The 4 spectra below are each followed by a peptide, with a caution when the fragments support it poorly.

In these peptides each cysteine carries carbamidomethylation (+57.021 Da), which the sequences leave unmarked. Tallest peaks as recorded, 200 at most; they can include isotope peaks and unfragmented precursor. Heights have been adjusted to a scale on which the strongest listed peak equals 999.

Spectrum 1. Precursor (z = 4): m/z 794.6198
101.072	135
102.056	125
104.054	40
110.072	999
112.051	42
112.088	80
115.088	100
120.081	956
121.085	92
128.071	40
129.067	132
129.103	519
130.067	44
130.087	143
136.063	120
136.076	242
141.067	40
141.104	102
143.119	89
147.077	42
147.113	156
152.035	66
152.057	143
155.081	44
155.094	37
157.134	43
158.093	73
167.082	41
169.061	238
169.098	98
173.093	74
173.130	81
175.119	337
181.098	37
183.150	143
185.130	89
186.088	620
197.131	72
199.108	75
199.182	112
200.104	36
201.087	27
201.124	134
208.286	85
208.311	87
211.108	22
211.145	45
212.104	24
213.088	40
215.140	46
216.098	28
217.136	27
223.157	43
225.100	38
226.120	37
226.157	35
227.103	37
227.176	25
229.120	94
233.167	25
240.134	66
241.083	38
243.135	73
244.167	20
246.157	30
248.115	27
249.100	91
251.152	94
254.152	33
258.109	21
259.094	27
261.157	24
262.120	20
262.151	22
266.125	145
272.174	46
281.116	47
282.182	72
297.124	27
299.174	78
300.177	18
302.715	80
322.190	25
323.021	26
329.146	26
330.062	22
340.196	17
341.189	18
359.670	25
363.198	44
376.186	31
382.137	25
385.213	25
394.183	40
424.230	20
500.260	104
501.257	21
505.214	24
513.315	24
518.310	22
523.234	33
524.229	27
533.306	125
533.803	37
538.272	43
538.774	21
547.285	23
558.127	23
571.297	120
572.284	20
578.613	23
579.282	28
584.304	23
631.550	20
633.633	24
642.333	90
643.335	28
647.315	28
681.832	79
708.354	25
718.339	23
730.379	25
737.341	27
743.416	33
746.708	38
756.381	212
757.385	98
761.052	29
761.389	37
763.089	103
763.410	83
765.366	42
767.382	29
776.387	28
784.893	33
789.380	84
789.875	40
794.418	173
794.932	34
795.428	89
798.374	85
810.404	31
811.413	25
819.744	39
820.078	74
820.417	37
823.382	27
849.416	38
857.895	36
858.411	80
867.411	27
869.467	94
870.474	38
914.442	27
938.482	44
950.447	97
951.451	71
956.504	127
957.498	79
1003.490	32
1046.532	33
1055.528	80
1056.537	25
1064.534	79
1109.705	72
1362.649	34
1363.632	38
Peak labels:
| m/z | ion |
|---|---|
| 175.119 | y1 |
| 262.151 | y2 |
| 363.198 | y3 |
| 500.260 | y4 |
| 571.297 | y5 |
| 642.333 | y6 |
| 756.381 | y7 |
| 869.467 | y8 |
| 956.504 | y9 |
| 547.285 | y10(2+) |
| 186.088 | b2 |
| 299.174 | b3 |
| 950.447 | b8 |
| 784.893 | b14(2+) |
| 938.482 | y9-H2O |
| 538.272 | y10-H2O(2+) |
| 647.315 | y12-H3PO4(2+) |
| 798.374 | y15-H3PO4(2+) |
| 169.061 | b2-NH3 |
| 572.284 | b10-NH3(2+) |
| 776.387 | b14-NH3(2+) |
| 158.093 | a2 |
| 282.182 | PIA internal |
| 322.190 | ALH internal |
| 394.183 | QHQ internal |
| 101.072 | imm(Q) |
| 102.056 | imm(E) |
| 104.054 | imm(M) |
| 110.072 | imm(H) |
| 112.088 | imm(R-NH3) |
| 300.177 | b3 isotope |
| 538.774 | y10-H2O(2+) isotope |
| 643.335 | y6 isotope |
| 757.385 | y7 isotope |
| 870.474 | y8 isotope |
| 951.451 | b8 isotope |
Leading candidate: GQLEEQHQPIALHSQSS(ph)MHSLNAAHTSR selected as M+1
Conf.: very weak, 35%
Competing matches: GQLEEQHQPIALHSQSSMHS(ph)LNAAHTSR selected as M+1, very weak, 20%; GQLEEQHQPIALHSQS(ph)SMHSLNAAHTSR selected as M+1, very weak, 20%; GQLEEQHQPIALHS(ph)QSSMHSLNAAHTSR selected as M+1, very weak, 15%
Measured neutral mass: 3174.450 Da (M+1 peak)

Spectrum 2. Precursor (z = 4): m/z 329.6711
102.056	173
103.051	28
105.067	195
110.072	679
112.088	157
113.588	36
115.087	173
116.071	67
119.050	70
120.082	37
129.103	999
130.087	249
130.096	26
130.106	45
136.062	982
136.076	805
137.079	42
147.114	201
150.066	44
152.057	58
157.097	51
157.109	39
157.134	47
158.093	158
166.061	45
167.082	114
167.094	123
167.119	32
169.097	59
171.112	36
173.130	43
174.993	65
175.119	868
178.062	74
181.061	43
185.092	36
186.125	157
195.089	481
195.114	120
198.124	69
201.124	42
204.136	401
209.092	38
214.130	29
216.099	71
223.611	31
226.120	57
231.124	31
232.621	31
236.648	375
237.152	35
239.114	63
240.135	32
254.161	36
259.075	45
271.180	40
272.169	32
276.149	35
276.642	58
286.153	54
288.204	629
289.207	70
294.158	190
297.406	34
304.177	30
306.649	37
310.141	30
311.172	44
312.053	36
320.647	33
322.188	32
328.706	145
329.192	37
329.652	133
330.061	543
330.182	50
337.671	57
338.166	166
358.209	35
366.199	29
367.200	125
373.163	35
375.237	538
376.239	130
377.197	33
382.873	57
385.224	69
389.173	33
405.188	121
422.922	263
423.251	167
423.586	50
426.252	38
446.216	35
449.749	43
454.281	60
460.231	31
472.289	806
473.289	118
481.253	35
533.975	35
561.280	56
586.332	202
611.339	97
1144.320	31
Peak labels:
| m/z | ion |
|---|---|
| 175.119 | y1 |
| 288.204 | y2 |
| 375.237 | y3 |
| 472.289 | y4 |
| 236.648 | y4(2+) |
| 586.332 | y5 |
| 426.252 | y7(2+) |
| 367.200 | y9(3+) |
| 216.099 | b2 |
| 157.109 | y1-H2O |
| 158.093 | y1-NH3 |
| 271.180 | y2-NH3 |
| 358.209 | y3-NH3 |
| 454.281 | y4-H2O |
| 481.253 | THKN internal |
| 110.072 | imm(H) |
| 112.088 | imm(R-NH3) |
| 237.152 | y4(2+) isotope |
| 289.207 | y2 isotope |
| 376.239 | y3 isotope |
| 473.289 | y4 isotope |
Leading candidate: SQM(ox)THKNPSLR selected as M+1
Conf.: very strong, 99%
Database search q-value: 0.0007 | Measured neutral mass: 1314.655 Da (M+1 peak) | Stretches of unproven order: S1-Q2, M3-T4, H5-K6

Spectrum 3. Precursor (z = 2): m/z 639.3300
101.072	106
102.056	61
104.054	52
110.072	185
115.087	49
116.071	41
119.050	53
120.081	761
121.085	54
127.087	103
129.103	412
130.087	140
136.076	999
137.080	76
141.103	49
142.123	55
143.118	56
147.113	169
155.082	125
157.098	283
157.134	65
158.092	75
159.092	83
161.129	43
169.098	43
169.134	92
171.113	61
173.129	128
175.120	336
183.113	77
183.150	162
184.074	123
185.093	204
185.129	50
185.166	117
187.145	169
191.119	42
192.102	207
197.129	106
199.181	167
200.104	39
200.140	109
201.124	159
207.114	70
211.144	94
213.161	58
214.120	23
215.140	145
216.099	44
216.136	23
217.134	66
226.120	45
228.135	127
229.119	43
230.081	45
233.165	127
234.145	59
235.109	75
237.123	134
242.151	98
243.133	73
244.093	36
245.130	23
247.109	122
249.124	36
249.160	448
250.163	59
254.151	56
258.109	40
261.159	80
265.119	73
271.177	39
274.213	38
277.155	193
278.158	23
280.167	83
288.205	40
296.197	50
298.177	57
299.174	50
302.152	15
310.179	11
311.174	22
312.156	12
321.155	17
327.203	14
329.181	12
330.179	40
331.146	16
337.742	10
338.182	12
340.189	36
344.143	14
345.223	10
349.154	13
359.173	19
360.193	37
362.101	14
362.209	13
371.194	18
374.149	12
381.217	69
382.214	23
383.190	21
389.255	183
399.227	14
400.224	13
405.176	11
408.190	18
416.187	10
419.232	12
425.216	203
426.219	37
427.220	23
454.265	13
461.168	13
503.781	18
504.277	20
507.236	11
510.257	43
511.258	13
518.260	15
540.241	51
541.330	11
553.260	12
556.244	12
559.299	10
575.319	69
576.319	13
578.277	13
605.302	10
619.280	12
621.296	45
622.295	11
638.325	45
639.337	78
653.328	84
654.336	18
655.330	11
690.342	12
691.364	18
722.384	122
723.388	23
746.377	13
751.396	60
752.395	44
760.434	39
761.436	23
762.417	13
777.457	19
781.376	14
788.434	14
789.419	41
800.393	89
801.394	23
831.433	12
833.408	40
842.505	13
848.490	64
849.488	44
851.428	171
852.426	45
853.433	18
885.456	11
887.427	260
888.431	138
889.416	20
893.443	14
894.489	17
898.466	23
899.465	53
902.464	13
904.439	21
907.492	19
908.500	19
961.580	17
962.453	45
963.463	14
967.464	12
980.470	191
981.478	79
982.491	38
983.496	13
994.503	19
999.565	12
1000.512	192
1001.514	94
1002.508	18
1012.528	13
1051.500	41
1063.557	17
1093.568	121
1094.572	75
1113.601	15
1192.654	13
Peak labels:
| m/z | ion |
|---|---|
| 175.120 | y1 |
| 338.182 | y2 |
| 425.216 | y3 |
| 540.241 | y4 |
| 653.328 | y5 |
| 800.393 | y6 |
| 887.427 | y7 |
| 1000.512 | y8 |
| 1113.601 | y9 |
| 277.155 | b2 |
| 158.092 | y1-NH3 |
| 321.155 | y2-NH3 |
| 408.190 | y3-NH3 |
| 249.160 | a2 |
| 120.081 | imm(F) |
| 136.076 | imm(Y) |
| 121.085 | imm(F) isotope |
| 137.080 | imm(Y) isotope |
| 250.163 | a2 isotope |
| 278.158 | b2 isotope |
| 426.219 | y3 isotope |
| 427.220 | y3 2nd isotope |
| 654.336 | y5 isotope |
| 801.394 | y6 isotope |
| 888.431 | y7 isotope |
| 1001.514 | y8 isotope |
Leading candidate: YLISFIDSYR selected as M+1
Conf.: very strong, 99%
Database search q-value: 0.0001 | Measured neutral mass: 1276.645 Da (M+1 peak) | Stretches of unproven order: none

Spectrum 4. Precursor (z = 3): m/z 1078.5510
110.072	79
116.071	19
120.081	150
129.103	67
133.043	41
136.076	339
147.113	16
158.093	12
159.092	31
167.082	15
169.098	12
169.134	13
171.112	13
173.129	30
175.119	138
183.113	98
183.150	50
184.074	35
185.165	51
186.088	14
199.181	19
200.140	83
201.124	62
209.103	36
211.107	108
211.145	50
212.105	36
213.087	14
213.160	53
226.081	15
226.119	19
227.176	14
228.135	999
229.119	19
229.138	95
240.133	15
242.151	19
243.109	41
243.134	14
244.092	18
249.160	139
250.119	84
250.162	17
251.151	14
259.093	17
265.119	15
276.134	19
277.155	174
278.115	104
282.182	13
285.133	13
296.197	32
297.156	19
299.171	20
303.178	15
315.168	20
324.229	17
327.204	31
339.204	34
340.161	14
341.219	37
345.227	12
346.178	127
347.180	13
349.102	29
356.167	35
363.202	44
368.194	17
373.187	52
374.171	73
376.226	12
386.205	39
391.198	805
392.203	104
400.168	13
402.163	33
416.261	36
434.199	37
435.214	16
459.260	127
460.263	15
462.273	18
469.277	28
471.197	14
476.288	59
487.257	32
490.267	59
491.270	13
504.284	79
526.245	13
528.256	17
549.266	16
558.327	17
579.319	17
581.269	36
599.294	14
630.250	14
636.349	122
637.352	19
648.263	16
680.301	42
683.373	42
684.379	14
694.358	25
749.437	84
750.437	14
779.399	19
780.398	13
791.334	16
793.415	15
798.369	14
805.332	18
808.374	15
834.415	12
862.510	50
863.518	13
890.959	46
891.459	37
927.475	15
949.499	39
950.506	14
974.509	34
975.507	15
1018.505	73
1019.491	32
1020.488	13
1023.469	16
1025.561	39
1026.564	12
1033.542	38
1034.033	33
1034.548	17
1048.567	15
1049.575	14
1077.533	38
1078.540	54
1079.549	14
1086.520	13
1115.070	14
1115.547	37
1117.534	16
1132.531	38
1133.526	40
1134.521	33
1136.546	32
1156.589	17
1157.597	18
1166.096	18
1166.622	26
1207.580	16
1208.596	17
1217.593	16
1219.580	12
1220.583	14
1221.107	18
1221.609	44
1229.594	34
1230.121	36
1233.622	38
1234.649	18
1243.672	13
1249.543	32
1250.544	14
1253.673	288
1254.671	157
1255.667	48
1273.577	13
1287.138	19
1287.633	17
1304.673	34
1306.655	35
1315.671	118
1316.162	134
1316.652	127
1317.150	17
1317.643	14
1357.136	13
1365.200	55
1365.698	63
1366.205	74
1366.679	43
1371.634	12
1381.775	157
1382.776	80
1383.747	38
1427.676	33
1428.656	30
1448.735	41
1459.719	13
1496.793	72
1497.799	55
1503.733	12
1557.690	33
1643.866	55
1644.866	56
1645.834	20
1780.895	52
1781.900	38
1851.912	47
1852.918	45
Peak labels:
| m/z | ion |
|---|---|
| 175.119 | y1 |
| 303.178 | y2 |
| 416.261 | y3 |
| 579.319 | y4 |
| 636.349 | y5 |
| 749.437 | y6 |
| 862.510 | y7 |
| 1025.561 | y8 |
| 1253.673 | y10 |
| 1381.775 | y11 |
| 1496.793 | y12 |
| 1643.866 | y13 |
| 1780.895 | y14 |
| 890.959 | y14(2+) |
| 1033.542 | y17(2+) |
| 1115.070 | y18(2+) |
| 1287.138 | y21(2+) |
| 1315.671 | y22(2+) |
| 1365.200 | y23(2+) |
| 228.135 | b2 |
| 391.198 | b3 |
| 504.284 | b4 |
| 1851.912 | b16 |
| 158.093 | y1-NH3 |
| 974.509 | y16-NH3(2+) |
| 1156.589 | y19-H2O(2+) |
| 1221.107 | y20-NH3(2+) |
| 1306.655 | y22-H2O(2+) |
| 211.107 | b2-NH3 |
| 373.187 | b3-H2O |
| 374.171 | b3-NH3 |
| 487.257 | b4-NH3 |
| 1233.622 | b21-H2O(2+) |
| 200.140 | a2 |
| 363.202 | a3 |
| 476.288 | a4 |
| 171.112 | LG internal |
| 185.165 | LV-CO internal |
| 199.181 | IL-CO internal |
| 209.103 | AH internal |
| 213.160 | LV internal |
| 227.176 | IL internal |
| 242.151 | LQ internal |
| 244.092 | DQ internal |
| 249.160 | YL-CO internal |
| 250.119 | NY-CO internal |
| 265.119 | TY internal |
| 277.155 | YL internal |
| 278.115 | NY internal |
| 285.133 | HF internal |
| 376.226 | YLV internal |
| 402.163 | GDQT internal |
| 471.197 | AHFD internal |
| 490.267 | NYLV internal |
| 528.256 | HFDK internal |
| 110.072 | imm(H) |
| 120.081 | imm(F) |
| 136.076 | imm(Y) |
| 229.138 | b2 isotope |
| 250.162 | YL-CO internal isotope |
| 392.203 | b3 isotope |
| 491.270 | NYLV internal isotope |
| 637.352 | y5 isotope |
| 750.437 | y6 isotope |
| 863.518 | y7 isotope |
| 891.459 | y14(2+) isotope |
| 1026.564 | y8 isotope |
| 1221.609 | y20-NH3(2+) isotope |
| 1254.671 | y10 isotope |
| 1255.667 | y10 2nd isotope |
| 1287.633 | y21(2+) isotope |
| 1316.162 | y22(2+) isotope |
| 1365.698 | y23(2+) isotope |
| 1366.205 | y23(2+) 2nd isotope |
| 1382.776 | y11 isotope |
| 1497.799 | y12 isotope |
| 1644.866 | y13 isotope |
| 1781.900 | y14 isotope |
| 1852.918 | b16 isotope |
Leading candidate: LNYLVGDQTYTIAHFDKPMYILGYLQR selected as M+1
Conf.: very strong, 99%
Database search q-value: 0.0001 | Measured neutral mass: 3232.631 Da (M+1 peak) | Stretches of unproven order: L1-N2, D7-T9, T11-A13, P18-M19

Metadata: Sample species: Neurospora crassa. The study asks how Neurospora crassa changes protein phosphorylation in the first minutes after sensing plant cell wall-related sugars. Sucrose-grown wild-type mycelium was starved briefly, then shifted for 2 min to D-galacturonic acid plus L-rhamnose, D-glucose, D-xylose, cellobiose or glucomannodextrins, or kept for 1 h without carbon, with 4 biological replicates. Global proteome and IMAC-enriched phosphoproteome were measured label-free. enzyme=trypsin. For these measurements the instrument was Q Exactive.